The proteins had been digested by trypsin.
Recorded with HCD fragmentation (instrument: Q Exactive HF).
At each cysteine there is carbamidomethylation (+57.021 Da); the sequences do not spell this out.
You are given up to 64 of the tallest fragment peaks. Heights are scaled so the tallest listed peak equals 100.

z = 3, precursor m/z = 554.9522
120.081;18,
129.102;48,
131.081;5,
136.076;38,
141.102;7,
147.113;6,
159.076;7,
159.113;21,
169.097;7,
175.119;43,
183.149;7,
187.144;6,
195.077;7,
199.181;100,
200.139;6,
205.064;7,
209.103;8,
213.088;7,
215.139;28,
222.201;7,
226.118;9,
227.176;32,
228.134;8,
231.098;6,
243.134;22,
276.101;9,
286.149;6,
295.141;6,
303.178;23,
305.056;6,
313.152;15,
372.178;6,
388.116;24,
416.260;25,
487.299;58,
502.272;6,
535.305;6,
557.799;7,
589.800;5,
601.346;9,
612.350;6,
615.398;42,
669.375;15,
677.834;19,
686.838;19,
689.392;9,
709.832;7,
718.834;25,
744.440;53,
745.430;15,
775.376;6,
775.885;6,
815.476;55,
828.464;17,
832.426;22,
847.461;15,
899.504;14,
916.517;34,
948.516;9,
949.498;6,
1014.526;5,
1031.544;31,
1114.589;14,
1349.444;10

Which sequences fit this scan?
ILEEM(+15.99)DTAEKALQR
Certainty: near certain

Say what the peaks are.
175.119 y1 | 199.181 a2 | 200.139 int. KA | 215.139 int. LE-28 | 227.176 b2 | 243.134 int. LE | 286.149 y2-17 | 303.178 y2 | 372.178 int. LEE | 416.260 y3 | 487.299 y4 | 557.799 y10-64^2 | 589.800 y10^2 | 615.398 y5 | 686.838 y12-64^2 | 709.832 y12-18^2 | 718.834 y12^2 | 744.440 y6 | 775.376 y13^2 | 815.476 y7 | 899.504 y8-17 | 916.517 y8 | 1014.526 y9-17 | 1031.544 y9 | 1114.589 y10-64

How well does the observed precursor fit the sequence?
Calc. m/z 554.9504, error +3.2 ppm.